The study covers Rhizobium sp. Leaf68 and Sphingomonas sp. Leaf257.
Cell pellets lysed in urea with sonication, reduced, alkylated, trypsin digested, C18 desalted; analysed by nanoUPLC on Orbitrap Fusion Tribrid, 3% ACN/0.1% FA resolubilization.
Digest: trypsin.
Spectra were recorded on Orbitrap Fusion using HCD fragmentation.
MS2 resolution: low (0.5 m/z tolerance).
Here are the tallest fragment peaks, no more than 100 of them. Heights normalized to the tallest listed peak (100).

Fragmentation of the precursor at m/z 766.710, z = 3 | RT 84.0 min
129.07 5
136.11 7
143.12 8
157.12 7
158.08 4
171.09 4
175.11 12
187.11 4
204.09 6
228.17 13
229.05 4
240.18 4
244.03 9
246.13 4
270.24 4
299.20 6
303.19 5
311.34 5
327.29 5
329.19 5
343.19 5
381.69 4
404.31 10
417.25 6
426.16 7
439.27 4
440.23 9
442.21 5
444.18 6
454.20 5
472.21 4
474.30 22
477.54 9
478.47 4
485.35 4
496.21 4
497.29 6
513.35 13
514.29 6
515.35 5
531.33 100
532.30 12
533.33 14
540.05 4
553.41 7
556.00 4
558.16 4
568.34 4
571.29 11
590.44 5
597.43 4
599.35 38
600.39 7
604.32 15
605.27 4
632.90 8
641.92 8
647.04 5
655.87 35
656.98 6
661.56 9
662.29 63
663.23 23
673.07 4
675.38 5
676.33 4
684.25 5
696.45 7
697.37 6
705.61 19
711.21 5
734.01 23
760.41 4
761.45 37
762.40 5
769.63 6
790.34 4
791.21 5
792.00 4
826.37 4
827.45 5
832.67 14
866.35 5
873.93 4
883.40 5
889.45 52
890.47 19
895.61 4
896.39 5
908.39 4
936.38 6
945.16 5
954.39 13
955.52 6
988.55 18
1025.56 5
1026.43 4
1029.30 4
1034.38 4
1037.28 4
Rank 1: APASLQEEGAADGIVGAVMGGGNAR
Posterior probability: 0.98
Modified residues: none; Elemental formula: C94H156N30O35S; Calculated monoisotopic mass: 2297.1070 Da; Cleavages seen: 19 of 24; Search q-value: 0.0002; Protein match: Catalase (HKX05_01145, A0A7Y7QY17)
Interpreted peaks:
y1: 175.11
y2: 246.13
y4: 417.25
y5: 474.30
y6: 531.33
y7: 662.29
y8: 761.45
y10: 889.45
y11: 988.55
b3: 240.18
b4: 327.29
b5: 440.23
b6: 568.34
b8: 826.37
b9: 883.40
b10: 954.39
b11: 1025.56
b13++: 599.35
b14++: 655.87
b15++: 705.61
b16++: 734.01
y1-H2O: 157.12
y2-H2O: 228.17
y6-H2O or b11++: 513.35
y6 iso1: 532.30
y7 iso1: 663.23
y8 iso1: 762.40
y10 iso1: 890.47
b10 iso1: 955.52